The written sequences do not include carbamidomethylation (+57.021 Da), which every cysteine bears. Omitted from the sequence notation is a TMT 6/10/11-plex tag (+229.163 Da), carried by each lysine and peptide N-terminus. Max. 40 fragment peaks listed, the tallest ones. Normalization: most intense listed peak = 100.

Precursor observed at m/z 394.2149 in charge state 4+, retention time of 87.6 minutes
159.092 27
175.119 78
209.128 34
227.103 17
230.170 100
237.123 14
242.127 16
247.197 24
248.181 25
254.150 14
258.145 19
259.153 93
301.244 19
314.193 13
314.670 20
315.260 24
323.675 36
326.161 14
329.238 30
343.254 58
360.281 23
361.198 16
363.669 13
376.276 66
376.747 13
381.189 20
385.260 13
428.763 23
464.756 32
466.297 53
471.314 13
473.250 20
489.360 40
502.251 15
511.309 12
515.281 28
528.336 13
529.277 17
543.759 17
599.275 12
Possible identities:
1. LQGERDEWRR	99%
PTMs: only the fixed ones
Formula: C64[13C]4H109N22[15N]O20
Mass error: -1.2 ppm
Intensity explained: 51%
Bonds covered: 7 of 9
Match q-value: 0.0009
Protein match: Envoplakin (EVPL, Q92817)
Taxon: Homo sapiens
Neutral mass: 1572.830 Da
Stretches of unproven order: E4-R5, W8-R9
Fragment matches:
W immonium	159.09
y1+	175.12
intact tag	230.17
y3++	259.15
y2-NH3+	314.19
y4-H2O++	314.67
a1+	315.26
y4++	323.68
b1+	343.25
y5++	381.19
b6++	464.76
b2+	471.31
b3-NH3+	511.31
b3+	528.34
b7++	529.28
y8-NH3++	543.76

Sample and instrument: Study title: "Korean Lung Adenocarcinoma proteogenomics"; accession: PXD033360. The sample derives from Homo sapiens. Proteolysis: trypsin. Spectra were recorded on Q Exactive using HCD fragmentation.